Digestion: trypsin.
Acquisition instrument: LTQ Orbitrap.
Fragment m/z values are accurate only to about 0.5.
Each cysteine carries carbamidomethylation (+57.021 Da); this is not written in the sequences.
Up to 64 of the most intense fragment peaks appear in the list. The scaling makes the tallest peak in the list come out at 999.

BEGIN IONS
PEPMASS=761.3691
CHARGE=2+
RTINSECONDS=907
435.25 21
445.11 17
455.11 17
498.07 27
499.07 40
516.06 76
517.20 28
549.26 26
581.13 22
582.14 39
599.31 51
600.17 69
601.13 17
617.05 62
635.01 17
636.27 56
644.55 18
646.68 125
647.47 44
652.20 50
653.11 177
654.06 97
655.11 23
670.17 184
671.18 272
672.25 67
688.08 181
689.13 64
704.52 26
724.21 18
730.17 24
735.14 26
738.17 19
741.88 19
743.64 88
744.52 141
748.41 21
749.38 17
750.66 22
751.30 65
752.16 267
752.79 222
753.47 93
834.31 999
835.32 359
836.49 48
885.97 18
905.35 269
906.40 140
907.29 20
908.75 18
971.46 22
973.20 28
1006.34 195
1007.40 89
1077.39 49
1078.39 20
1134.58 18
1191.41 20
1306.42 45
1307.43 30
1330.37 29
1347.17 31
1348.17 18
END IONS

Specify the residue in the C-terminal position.
It is arginine (R).

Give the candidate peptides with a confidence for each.
SQDNATAPTSNFLR
Assignment confidence: 0.99

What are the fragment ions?
y3 (435.25), b5-H2O (498.07), b5-NH3 (499.07), b5 (516.06), b5 iso1 (517.20), y4 (549.26), b6-H2O (599.31), b6-NH3 (600.17), b6-NH3 iso1 (601.13), b6 (617.05), y5 (636.27), b7-H2O (670.17), b7-NH3 (671.18), b7-NH3 iso1 (672.25), b7 (688.08), b7 iso1 (689.13), parent-H2O++ (752.16), y7 (834.31), y7 iso1 (835.32), y8 (905.35), y8 iso1 (906.40), b10 (973.20), y9 (1006.34), y9 iso1 (1007.40), y10 (1077.39), y10 iso1 (1078.39), y12 (1306.42), y12 iso1 (1307.43), b13-NH3 (1330.37)

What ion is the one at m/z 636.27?
m/z 636.27 is assigned as y5, that is, the last 5 residues (SNFLR), charge 1+.

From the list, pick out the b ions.
b5, b6, b7 and b10.

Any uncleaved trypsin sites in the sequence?
There are none.

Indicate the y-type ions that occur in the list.
y3, y4, y5, y7, y8, y9, y10 and y12.